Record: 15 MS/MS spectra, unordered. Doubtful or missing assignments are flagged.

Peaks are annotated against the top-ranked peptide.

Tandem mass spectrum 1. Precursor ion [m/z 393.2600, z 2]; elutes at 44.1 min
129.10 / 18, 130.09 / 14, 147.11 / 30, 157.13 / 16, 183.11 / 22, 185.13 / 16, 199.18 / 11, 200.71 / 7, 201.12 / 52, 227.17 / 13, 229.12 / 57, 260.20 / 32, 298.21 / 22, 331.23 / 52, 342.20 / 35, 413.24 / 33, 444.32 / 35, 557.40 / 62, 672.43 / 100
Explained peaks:
672.43,y6
557.40,y5
229.12,b2
201.12,a2
331.23,y3
342.20,b3
444.32,y4
413.24,internal-DLIA
260.20,y2
147.11,y1
298.21,internal-LIA
129.10,y1-H2O
185.13,internal-IA
157.13,internal-IA-CO
130.09,y1-NH3
227.17,internal-LI
199.18,internal-LI-CO
Candidate sequences: {"LDLIALK": "95%"}
Modified residues: none | Mass error: -0.5 ppm | Intensity explained: 95% | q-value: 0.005

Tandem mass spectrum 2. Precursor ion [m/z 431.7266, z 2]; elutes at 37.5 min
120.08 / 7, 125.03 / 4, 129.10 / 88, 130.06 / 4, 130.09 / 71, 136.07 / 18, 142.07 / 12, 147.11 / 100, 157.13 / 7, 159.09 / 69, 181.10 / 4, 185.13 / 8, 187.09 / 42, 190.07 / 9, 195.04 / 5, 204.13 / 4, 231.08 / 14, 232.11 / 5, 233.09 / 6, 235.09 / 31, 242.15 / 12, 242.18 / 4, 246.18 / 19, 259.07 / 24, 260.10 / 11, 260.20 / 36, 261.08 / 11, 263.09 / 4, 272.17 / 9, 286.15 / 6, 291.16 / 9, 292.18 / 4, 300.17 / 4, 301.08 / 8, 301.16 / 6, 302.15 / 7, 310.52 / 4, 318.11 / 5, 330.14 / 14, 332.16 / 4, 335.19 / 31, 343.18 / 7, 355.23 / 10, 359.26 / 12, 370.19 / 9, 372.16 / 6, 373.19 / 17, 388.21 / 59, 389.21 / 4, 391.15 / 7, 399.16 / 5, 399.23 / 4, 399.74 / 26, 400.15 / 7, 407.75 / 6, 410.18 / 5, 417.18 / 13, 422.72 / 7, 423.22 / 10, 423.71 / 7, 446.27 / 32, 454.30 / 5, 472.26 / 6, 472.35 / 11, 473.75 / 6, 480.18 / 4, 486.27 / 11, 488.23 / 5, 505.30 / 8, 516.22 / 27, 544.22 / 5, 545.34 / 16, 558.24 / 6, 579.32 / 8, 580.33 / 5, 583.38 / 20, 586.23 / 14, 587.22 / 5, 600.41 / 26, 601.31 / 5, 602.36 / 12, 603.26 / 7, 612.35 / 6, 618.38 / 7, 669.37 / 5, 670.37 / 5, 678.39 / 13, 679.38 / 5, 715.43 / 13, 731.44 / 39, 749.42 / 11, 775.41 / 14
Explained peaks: none made
Candidate sequences: unassigned

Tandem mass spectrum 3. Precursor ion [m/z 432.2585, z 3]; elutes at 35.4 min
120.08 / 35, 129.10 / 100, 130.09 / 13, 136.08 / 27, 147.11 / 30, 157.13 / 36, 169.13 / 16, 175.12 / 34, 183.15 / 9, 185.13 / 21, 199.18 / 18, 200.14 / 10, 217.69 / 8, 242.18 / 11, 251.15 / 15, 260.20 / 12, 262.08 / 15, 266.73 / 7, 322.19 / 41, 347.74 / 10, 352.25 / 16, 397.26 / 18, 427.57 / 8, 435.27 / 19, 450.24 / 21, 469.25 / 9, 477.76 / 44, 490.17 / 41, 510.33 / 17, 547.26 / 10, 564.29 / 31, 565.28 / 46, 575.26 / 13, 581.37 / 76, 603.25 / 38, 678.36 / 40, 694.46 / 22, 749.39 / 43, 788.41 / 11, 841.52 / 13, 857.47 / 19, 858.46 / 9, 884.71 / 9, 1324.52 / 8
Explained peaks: none made
Candidate sequences: no peptide assigned

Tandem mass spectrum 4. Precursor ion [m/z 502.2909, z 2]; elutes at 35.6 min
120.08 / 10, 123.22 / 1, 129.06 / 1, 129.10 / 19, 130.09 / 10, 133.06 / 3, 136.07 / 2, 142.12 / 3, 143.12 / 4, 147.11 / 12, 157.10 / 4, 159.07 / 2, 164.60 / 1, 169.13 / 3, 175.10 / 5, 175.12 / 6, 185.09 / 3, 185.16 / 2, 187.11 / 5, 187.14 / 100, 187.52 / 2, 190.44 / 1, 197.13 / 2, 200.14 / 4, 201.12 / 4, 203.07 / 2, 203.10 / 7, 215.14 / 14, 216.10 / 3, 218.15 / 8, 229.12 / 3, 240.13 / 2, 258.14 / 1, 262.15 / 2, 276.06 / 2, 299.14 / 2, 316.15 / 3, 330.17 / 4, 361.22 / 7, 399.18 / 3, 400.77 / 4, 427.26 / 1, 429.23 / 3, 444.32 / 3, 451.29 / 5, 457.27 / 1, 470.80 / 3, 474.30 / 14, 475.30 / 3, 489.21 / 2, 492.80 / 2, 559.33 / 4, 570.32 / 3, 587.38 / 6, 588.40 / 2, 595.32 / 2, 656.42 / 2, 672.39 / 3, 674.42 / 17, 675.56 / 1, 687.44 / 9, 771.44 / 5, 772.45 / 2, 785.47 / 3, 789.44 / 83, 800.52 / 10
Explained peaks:
187.14,a2
789.44,y7
674.42,y6
215.14,b2
474.30,y4
361.22,y3
587.38,y5
175.12,y1
771.44,y7-H2O
187.11,internal-VS
201.12,internal-SL
330.17,b3
229.12,internal-ID
399.18,b4-H2O
316.15,internal-IDS
429.23,internal-IDSL
262.15,y2
203.07,internal-DS
197.13,b2-H2O
457.27,y4-NH3
Candidate sequences: {"TIDSLIVSR": "90%"}
Modified residues: none | Mass error: -3.7 ppm | Intensity explained: 61%

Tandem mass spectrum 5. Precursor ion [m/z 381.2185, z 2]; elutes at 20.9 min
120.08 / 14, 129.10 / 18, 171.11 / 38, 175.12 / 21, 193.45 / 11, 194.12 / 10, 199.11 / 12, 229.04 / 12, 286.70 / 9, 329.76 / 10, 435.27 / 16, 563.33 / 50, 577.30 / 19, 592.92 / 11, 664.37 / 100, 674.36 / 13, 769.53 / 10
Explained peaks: none made
Candidate sequences: no peptide assigned

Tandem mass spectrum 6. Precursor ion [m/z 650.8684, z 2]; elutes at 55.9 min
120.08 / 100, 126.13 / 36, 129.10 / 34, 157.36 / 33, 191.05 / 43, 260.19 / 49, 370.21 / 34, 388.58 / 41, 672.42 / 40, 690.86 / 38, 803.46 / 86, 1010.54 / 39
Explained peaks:
803.46,y7
260.19,y2
672.42,y6
370.21,b4
129.10,a2
Candidate sequences: {"VGVNQMLLDALK": "90%"}
Modified residues: none | Mass error: +0.1 ppm | Intensity explained: 43% | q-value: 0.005

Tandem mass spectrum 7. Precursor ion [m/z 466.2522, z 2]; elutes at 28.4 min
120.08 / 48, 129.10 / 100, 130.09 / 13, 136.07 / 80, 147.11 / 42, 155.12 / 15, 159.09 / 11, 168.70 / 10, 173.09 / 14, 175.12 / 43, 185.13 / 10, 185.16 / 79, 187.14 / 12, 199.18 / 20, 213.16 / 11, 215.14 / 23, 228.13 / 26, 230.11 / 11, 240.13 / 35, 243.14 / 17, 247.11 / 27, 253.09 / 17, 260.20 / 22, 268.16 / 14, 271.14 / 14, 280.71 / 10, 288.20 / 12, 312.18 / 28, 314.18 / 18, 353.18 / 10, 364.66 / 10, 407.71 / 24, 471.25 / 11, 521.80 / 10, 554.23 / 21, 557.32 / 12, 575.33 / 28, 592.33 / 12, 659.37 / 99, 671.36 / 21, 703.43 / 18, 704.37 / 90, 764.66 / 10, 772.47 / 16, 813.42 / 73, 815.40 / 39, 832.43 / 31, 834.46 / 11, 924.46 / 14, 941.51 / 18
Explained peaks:
704.37,y5
175.12,y1
815.40,y6-NH3
832.43,y6
575.33,y4
228.13,b2
407.71,y6-H2O(2+)
288.20,y2
557.32,y4-H2O
159.09,imm(W)
Candidate sequences: {"VQETWIR": "90%"}
Modified residues: none | Mass error: -2.6 ppm | Intensity explained: 23% | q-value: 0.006

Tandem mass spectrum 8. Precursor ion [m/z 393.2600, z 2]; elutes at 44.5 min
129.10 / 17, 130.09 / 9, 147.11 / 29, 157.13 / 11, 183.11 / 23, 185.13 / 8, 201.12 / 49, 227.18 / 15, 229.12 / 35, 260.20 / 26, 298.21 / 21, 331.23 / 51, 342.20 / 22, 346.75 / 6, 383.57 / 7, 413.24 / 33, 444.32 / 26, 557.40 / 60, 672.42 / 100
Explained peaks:
672.42,y6
557.40,y5
331.23,y3
201.12,a2
229.12,b2
413.24,internal-DLIA
147.11,y1
444.32,y4
260.20,y2
342.20,b3
298.21,internal-LIA
129.10,y1-H2O
227.18,internal-LI
130.09,y1-NH3
Candidate sequences: {"LDLIALK": "95%"}
Modified residues: none | Mass error: -0.5 ppm | Intensity explained: 90% | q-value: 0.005

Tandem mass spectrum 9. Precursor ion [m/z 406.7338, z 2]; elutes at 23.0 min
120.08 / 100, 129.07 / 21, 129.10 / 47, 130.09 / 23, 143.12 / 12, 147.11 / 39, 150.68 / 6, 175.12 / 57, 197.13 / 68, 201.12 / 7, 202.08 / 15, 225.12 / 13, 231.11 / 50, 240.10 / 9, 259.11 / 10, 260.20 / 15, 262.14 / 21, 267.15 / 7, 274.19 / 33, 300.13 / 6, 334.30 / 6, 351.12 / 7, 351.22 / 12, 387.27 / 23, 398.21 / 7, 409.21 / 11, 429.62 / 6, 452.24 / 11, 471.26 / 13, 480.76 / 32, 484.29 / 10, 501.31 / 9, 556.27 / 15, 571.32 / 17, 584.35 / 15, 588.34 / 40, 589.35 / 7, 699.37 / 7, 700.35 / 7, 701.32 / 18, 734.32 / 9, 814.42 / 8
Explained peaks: none made
Candidate sequences: no peptide assigned

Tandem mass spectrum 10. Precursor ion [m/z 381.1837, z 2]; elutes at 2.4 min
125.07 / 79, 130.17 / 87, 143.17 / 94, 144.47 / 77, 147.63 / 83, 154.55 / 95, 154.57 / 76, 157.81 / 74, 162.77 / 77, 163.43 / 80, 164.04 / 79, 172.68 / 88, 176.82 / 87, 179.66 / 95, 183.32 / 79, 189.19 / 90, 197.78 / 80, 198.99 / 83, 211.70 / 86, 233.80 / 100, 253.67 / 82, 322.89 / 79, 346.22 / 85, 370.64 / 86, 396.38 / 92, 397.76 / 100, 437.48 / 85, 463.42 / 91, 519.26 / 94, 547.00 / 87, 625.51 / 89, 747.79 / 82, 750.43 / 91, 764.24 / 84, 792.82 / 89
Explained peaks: none made
Candidate sequences: unidentified

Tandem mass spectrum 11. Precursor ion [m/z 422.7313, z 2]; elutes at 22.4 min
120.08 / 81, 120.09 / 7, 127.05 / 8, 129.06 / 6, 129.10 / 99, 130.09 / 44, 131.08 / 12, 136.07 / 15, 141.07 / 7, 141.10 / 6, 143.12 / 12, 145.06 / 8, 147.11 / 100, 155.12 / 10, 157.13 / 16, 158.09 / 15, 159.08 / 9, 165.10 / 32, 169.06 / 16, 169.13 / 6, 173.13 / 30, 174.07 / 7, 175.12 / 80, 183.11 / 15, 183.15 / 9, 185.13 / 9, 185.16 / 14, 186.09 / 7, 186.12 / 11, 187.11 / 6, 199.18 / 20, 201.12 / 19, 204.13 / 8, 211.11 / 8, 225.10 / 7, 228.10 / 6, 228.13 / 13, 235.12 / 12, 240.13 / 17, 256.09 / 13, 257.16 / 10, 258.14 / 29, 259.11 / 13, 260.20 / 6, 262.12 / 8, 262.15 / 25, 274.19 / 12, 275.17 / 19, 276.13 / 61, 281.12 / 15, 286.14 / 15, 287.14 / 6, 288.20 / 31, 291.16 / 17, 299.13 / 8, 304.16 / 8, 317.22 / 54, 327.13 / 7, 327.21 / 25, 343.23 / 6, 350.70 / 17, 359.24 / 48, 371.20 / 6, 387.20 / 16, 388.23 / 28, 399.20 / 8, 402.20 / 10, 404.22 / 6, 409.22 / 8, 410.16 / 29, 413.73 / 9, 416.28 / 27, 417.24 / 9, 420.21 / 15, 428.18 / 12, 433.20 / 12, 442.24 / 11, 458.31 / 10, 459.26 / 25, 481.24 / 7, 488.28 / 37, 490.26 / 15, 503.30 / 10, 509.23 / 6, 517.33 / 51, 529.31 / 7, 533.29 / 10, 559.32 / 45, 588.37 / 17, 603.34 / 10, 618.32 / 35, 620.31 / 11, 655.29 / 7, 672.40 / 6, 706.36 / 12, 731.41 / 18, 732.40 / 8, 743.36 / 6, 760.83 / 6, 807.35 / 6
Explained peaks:
175.12,y1
559.32,y5
488.28,y4
258.14,a3
158.09,y1-NH3
286.14,b3
413.73,p-H2O(2+)
417.24,y3
145.06,a2
304.16,y2
672.40,y6
287.14,y2-NH3
Candidate sequences: {"GDLAAIER": "90%"}
Modified residues: none | Mass error: +3.6 ppm | Intensity explained: 15% | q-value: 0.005

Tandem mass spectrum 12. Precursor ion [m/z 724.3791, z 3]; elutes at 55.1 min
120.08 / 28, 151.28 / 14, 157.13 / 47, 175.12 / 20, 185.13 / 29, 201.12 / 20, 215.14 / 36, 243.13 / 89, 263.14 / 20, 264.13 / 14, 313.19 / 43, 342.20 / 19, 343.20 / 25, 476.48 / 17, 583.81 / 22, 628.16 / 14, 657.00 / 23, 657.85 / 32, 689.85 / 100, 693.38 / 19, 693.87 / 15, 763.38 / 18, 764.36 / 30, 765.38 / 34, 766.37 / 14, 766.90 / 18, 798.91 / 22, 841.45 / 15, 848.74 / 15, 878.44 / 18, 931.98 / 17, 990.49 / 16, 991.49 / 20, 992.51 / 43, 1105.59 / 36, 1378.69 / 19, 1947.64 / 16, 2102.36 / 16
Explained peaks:
689.85,y11(2+)
157.13,a2
313.19,b3
657.85,y11-CH4SO(2+)
185.13,b2
120.08,imm(F)
583.81,y9(2+)
798.91,y13(2+)
175.12,y1
1378.69,y11
990.49,b17-NH3(2+)
Candidate sequences: {"AIQYVFAPDVM(+15.99)EKDFLLR": "90%"}
Modified residues: oxidation on M11 | Mass error: +1.0 ppm | Intensity explained: 37% | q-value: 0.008

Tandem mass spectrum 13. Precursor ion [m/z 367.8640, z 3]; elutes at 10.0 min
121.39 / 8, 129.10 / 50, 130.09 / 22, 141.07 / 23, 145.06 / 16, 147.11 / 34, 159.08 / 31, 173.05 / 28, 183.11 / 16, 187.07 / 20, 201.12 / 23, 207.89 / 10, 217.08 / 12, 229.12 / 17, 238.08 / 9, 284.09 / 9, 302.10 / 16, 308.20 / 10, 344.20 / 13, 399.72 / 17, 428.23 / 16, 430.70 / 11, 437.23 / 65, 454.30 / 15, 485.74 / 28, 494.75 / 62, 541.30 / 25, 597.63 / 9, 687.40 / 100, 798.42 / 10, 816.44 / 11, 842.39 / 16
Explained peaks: none made
Candidate sequences: no reliable match

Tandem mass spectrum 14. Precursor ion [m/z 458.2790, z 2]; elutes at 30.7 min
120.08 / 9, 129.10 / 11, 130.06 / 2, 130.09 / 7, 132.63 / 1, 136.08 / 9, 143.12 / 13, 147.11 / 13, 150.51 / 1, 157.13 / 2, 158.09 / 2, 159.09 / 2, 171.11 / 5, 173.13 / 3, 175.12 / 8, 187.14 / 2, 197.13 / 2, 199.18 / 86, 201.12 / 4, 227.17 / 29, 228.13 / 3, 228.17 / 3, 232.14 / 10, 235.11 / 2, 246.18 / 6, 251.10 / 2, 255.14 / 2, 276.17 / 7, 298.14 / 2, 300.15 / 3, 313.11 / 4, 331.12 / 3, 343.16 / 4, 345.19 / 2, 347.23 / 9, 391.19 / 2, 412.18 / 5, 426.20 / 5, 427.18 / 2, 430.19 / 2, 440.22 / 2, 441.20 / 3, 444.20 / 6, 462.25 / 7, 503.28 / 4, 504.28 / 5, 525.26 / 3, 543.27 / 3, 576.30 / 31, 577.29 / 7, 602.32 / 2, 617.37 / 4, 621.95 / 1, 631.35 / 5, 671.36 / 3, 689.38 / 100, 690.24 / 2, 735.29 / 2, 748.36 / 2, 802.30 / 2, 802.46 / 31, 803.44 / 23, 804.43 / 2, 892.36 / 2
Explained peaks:
689.38,y6
199.18,a2
802.46,y7
576.30,y5
227.17,b2
147.11,y1
129.10,y1-H2O
347.23,y3
462.25,y4
130.09,y1-NH3
246.18,y2
313.11,internal-NDT-H2O
343.16,internal-IND
201.12,internal-TV
173.13,internal-TV-CO
331.12,internal-NDT
671.36,y6-H2O
430.19,internal-NDTV
Candidate sequences: {"LLINDTVK": "99%"}
Modified residues: none | Mass error: -0.3 ppm | Intensity explained: 65% | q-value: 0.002

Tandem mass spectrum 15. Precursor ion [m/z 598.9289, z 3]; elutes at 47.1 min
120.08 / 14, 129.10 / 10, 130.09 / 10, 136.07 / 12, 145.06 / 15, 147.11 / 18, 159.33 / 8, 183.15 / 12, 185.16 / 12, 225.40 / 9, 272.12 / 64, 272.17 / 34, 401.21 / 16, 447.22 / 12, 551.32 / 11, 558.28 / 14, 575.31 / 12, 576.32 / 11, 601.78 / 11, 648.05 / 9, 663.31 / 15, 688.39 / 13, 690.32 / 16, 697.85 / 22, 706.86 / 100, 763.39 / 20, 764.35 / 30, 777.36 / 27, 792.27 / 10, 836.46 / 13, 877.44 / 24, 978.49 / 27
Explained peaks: none made
Candidate sequences: none found

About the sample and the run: The sample under study is from Caenorhabditis elegans. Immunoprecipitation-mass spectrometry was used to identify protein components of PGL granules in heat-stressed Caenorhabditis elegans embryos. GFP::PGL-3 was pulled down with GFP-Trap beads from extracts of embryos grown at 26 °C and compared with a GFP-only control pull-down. Sample details: material: embryos; treatment: heat stress (26 °C); extract: GFP-Trap immunoprecipitation. Proteolysis was carried out with trypsin. Mass spectrometer Orbitrap Exploris 480, fragmentation HCD.